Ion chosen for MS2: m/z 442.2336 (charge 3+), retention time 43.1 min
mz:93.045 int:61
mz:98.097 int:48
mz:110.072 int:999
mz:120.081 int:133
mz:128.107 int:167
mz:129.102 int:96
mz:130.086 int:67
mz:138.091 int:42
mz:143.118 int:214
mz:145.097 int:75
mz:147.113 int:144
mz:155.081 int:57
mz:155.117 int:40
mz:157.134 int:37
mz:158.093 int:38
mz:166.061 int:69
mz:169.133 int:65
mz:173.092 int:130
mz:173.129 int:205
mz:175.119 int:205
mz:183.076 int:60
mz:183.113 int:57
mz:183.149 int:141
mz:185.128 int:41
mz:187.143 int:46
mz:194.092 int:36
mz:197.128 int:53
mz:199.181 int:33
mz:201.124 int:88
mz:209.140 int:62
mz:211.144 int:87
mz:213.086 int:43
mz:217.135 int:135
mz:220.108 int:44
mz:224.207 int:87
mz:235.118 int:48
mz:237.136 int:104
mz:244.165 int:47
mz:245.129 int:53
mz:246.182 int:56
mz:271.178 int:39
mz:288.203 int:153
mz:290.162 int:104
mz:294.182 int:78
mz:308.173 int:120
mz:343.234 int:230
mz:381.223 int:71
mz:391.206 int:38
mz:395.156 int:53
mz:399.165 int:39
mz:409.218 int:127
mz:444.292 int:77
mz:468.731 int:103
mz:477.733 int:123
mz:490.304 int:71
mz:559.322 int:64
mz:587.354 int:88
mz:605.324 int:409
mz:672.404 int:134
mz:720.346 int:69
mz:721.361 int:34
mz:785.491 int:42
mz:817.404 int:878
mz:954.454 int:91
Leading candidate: VTAVHPDWMLR (99%)
Modified residues: none
Chemical formula: C60H93N17O15S
Calculated monoisotopic mass: 1323.6758 Da
Error: +2.4 ppm
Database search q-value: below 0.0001
Measured neutral mass: 1323.679 Da
Assignments: y1 175.119, y2 288.203, y4 605.324, y5 720.346, y6 817.404, y7 954.454, y7²⁺ 477.733, b2 201.124, y1-NH3 158.093, y2-NH3 271.178, y7-H2O²⁺ 468.731, b2-H2O 183.113, a2 173.129, a3 244.165, internal-TA-CO 145.097, internal-TA-H2O 155.081, internal-TA 173.092, internal-VH-CO 209.140, internal-PD 213.086, internal-HP 235.118, internal-VH 237.136, internal-AVH 308.173, internal-PDW 399.165, internal-TAVH 409.218, imm H 110.072

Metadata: Organism of origin: Streptomyces peucetius subsp. caesius. Proteins were cut into peptides with trypsin. Peptides were fragmented with HCD and the spectra were recorded on Q Exactive HF.